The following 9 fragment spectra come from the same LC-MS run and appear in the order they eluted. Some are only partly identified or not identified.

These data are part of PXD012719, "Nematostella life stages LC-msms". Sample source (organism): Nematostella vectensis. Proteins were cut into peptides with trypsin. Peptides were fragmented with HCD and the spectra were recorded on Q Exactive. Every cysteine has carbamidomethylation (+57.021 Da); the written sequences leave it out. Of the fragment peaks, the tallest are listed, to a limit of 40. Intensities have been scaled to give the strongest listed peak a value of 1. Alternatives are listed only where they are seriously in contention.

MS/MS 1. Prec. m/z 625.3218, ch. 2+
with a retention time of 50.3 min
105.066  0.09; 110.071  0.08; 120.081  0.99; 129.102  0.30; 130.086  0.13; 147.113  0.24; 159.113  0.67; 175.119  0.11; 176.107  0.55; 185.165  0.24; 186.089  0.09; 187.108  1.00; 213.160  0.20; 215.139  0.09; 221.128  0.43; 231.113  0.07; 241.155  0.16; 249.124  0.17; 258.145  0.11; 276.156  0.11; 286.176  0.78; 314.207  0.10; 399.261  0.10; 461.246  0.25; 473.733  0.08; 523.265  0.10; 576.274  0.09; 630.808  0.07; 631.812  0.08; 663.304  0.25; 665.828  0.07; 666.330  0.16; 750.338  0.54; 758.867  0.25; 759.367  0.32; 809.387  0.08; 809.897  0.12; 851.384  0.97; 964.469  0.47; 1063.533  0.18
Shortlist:
* SVVLTSSDTANR, probability 99%
Marked peaks:
- a2, 159.113
- y1, 175.119
- int. VL-CO, 185.165
- int. AN, 186.089
- b2, 187.108
- int. VL, 213.160
- int. LT, 215.139
- b3, 286.176
- int. VLT, 314.207
- b4, 399.261
- y4, 461.246
- y9-H2O++, 473.733
- y10-H2O++, 523.265
- y5, 576.274
- y6, 663.304
- y7, 750.338
- y8, 851.384
- y9, 964.469
- y10, 1063.533

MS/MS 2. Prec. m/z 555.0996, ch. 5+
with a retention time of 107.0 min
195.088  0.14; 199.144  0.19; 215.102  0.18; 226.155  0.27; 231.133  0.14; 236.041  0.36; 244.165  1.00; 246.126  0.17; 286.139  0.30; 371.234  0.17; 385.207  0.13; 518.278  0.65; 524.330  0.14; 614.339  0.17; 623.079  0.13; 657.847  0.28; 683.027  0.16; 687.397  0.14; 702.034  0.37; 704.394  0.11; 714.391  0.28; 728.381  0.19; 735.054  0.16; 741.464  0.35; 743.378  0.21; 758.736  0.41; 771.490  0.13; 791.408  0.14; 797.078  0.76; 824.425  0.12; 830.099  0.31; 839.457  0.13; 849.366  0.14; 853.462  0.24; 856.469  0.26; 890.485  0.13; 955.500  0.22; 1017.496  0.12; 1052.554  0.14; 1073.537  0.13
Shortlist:
* LAVVDAVGHMTHILSQDKLEEQLPK, probability 99%
Marked peaks:
- int. GH, 195.088
- int. VV, 199.144
- int. VD, 215.102
- y2-H2O, 226.155
- y2, 244.165
- int. VDA, 286.139
- int. AVVD, 385.207
- y23^5, 518.278
- y11++, 657.847
- y17+++, 683.027
- y18+++, 702.034
- y12++, 714.391
- y19+++, 735.054
- y20+++, 758.736
- y21+++, 797.078
- y22+++, 830.099
- y14++, 839.457
- y7, 856.469
- y16++, 955.500
- y18++, 1052.554

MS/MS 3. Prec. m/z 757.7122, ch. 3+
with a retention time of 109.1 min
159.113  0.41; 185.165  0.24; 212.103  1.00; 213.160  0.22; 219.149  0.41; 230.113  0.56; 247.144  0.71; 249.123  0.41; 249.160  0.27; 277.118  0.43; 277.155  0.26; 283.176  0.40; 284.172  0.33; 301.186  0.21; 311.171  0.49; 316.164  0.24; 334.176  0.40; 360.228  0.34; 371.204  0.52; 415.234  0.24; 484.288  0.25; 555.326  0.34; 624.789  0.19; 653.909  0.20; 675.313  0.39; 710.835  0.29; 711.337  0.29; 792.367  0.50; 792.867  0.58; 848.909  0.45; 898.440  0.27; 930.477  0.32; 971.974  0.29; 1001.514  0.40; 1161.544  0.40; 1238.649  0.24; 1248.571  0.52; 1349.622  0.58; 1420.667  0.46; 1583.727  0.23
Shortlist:
* AASVFVLYATSCANNFALSHK, probability 99%
Marked peaks:
- int. VL-CO, 185.165
- b3-H2O, 212.103
- int. VL, 213.160
- int. VF-CO, 219.149
- b3, 230.113
- int. VF, 247.144
- int. LY-CO, 249.160
- int. LY, 277.155
- y2, 284.172
- b4-H2O, 311.171
- int. SVF-H2O, 316.164
- int. SVF, 334.176
- int. FVL, 360.228
- y3, 371.204
- y4, 484.288
- y5, 555.326
- y11++, 624.789
- y12++, 675.313
- y13++, 710.835
- y13++ 13C, 711.337
- y14++, 792.367
- y14++ 13C, 792.867
- y15++, 848.909
- y16++, 898.440
- y8, 930.477
- y17++, 971.974
- y9, 1001.514
- y10, 1161.544
- y11, 1248.571
- y12, 1349.622
- y13, 1420.667
- y14, 1583.727

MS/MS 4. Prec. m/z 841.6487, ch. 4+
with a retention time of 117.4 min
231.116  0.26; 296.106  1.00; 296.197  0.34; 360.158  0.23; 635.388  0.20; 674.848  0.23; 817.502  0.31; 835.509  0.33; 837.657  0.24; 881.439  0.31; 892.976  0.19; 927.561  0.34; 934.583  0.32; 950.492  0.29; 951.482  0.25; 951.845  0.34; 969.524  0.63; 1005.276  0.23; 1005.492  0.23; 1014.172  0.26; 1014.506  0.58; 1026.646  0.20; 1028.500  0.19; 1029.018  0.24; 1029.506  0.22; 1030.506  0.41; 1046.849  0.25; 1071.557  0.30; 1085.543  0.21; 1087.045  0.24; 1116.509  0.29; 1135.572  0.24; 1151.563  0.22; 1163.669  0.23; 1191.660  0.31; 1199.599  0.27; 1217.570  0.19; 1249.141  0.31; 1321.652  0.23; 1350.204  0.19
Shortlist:
* CYGDNITYTDWQKDNYYHVINQLVGGVK, probability 60%
* something unlisted, probability 40%
Marked peaks:
- a2, 296.106
- y9, 927.561
- y26+++, 1014.172
- y26+++ 13C, 1014.506
- y10, 1026.646
- y11, 1163.669

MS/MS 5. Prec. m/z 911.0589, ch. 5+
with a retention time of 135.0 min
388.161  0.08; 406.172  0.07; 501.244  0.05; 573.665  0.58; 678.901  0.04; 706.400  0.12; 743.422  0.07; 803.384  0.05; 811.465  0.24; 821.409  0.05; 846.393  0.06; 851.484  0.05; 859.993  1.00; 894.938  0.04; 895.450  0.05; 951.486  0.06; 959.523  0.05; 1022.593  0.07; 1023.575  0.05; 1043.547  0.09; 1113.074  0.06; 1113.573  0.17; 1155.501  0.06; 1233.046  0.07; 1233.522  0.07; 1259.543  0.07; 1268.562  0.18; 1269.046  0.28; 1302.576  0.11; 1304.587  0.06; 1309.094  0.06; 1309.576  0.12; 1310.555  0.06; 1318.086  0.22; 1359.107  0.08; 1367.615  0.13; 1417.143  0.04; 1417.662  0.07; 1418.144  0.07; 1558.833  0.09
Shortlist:
* EYDDFEWLYHCLVTHNNIDAVVVPPLPARPLVTATAAESK, probability 60%
* something unlisted, probability 40%
Marked peaks:
- y17+++, 573.665
- y14++, 706.400
- y16++, 811.465
- y17-NH3++, 851.484
- y17++, 859.993
- b19++, 1233.046
- b20-H2O++, 1259.543
- b20++, 1268.562
- b21-H2O++, 1309.094
- b21-NH3++, 1309.576
- b21++, 1318.086
- b22-NH3++, 1359.107
- b22++, 1367.615
- b23++, 1417.143

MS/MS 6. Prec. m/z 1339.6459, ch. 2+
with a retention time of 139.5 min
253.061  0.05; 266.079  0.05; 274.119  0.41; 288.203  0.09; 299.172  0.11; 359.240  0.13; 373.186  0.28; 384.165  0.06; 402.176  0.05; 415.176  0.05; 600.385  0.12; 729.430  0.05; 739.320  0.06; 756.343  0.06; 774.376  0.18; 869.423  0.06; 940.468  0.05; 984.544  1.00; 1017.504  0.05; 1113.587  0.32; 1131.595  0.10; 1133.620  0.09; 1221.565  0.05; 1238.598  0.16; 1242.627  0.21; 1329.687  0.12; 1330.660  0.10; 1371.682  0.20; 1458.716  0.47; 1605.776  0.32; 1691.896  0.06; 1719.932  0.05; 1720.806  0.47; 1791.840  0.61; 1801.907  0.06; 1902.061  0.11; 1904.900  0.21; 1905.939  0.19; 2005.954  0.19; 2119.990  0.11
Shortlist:
* SWVWNTLADFSEEEPSAEQLAIR, probability 99%
Marked peaks:
- b2, 274.119
- y2, 288.203
- y3, 359.240
- b3, 373.186
- int. WNT-H2O, 384.165
- int. WNT, 402.176
- y5, 600.385
- y6, 729.430
- b6-H2O, 756.343
- b7-H2O, 869.423
- b8-H2O, 940.468
- y9, 984.544
- y10, 1113.587
- y11, 1242.627
- precursor-H2O++, 1330.660
- y12, 1371.682
- y13, 1458.716
- y14, 1605.776
- y15, 1720.806
- y16, 1791.840
- y17, 1904.900
- y18, 2005.954
- y19, 2119.990

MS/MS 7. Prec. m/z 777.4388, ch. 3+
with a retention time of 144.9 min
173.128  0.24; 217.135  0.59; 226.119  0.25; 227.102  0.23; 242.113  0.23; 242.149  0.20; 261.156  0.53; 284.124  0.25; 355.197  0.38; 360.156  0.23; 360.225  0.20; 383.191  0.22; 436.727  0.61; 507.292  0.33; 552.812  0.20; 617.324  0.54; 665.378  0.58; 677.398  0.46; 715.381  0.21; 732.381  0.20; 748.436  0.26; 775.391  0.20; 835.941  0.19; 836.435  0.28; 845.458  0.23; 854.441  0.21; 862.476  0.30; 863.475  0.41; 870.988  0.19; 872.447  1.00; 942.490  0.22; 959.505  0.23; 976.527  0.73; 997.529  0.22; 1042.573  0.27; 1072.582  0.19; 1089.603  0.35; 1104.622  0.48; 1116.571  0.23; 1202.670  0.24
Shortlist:
* ATSILQGSGLSLLINNAGLFVNK, probability 90%
Marked peaks:
- b3-H2O, 242.113
- int. AGL, 242.149
- y2, 261.156
- b4-H2O, 355.197
- y3, 360.225
- y4, 507.292
- y6, 677.398
- y7, 748.436
- y8-NH3, 845.458
- y8, 862.476
- y9, 976.527
- b11-H2O, 997.529
- y10-NH3, 1072.582
- y10, 1089.603

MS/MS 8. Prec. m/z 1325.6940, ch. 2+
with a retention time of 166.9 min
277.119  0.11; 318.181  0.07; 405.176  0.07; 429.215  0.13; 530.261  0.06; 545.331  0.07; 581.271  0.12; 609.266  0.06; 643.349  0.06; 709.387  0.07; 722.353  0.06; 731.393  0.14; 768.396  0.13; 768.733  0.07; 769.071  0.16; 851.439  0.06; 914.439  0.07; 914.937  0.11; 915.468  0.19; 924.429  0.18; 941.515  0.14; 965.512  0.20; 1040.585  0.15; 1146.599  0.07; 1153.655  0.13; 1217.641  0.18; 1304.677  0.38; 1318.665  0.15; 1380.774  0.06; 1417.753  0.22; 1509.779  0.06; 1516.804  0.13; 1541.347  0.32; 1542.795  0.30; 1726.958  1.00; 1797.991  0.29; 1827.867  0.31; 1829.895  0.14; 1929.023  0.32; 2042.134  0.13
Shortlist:
* FEQGFIMAPLVLSATNTVADVIDAK, probability 99%
Marked peaks:
- b2, 277.119
- int. GFI, 318.181
- b3, 405.176
- y5, 545.331
- a5, 581.271
- b5, 609.266
- y14++, 709.387
- b6, 722.353
- y7, 731.393
- b8, 924.429
- y11, 1146.599
- y12, 1217.641
- y13, 1304.677
- y14, 1417.753
- y15, 1516.804
- y17, 1726.958
- y18, 1797.991
- y19, 1929.023
- y20, 2042.134

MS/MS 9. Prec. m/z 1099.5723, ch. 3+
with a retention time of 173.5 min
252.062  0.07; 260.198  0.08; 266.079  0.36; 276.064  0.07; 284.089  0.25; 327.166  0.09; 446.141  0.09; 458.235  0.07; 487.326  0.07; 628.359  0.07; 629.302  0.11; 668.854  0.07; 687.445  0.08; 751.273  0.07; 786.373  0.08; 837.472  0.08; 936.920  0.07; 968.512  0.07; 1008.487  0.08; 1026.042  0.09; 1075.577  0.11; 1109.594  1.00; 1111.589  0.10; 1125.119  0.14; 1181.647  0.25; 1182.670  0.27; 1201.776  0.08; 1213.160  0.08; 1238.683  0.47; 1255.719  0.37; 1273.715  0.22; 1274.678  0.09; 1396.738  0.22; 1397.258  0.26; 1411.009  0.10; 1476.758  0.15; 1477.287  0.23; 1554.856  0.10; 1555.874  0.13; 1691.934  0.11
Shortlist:
* GSSLCDMAILVVDIMHGLEPQTIESINLLK, probability 90%
Marked peaks:
- y2, 260.198
- int. CD, 276.064
- b4-H2O, 327.166
- y4, 487.326
- y11++, 628.359
- y6, 687.445
- b7, 751.273
- y15-H2O++, 837.472
- y18++, 1026.042
- y19++, 1075.577
- y20++, 1125.119
- y21++, 1181.647
- y11-NH3, 1238.683
- y11, 1255.719
- y23++, 1273.715
- y25++, 1396.738
- y26++, 1476.758
- y14, 1554.856
- y15, 1691.934